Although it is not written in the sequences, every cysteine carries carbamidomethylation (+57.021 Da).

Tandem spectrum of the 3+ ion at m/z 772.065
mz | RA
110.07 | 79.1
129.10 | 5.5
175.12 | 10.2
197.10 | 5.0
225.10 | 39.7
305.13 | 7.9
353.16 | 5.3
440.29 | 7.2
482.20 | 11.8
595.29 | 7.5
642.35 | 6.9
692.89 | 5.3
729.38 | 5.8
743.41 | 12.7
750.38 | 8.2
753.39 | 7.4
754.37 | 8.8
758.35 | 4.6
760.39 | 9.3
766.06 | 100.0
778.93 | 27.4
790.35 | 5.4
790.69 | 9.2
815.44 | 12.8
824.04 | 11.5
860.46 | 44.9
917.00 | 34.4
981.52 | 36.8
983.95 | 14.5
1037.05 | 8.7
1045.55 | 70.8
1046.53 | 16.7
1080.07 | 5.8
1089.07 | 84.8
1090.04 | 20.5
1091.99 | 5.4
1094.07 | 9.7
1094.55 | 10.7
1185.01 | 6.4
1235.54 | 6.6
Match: HSQELYATATLQRPGSLAAGSR [good, 90%]
Molecular formula: C98H160N32O33 | Theoretical neutral mass: 2313.1826 Da | Share of listed intensity explained: 78% | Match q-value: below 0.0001 | Measured neutral mass: 2313.173 Da | Order not fixed by the main ion series: A9-R13, P14-S21
Assignments: 175.12 (y1) | 815.44 (y9) | 692.89 (y14²⁺) | 743.41 (y15²⁺) | 778.93 (y16²⁺) | 860.46 (y17²⁺) | 917.00 (y18²⁺) | 981.52 (y19²⁺) | 1045.55 (y20²⁺) | 1089.07 (y21²⁺) | 225.10 (b2) | 353.16 (b3) | 482.20 (b4) | 595.29 (b5) | 758.35 (b6) | 750.38 (b13²⁺) | 1037.05 (y20-NH3²⁺) | 1080.07 (y21-H2O²⁺) | 197.10 (a2) | 766.06 (parent-H2O³⁺) | 110.07 (imm(H))

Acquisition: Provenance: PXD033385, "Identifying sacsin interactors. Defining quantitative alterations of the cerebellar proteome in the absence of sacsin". Organisms in this study: Homo sapiens and Mus musculus. Sample conditions: strain: C57BL/6; material: cerebellum; genotype: wild type; extract: whole tissue lysate (8 M urea); method: Orbitrap Exploris 480. The proteins had been digested by trypsin. Fragmentation = HCD.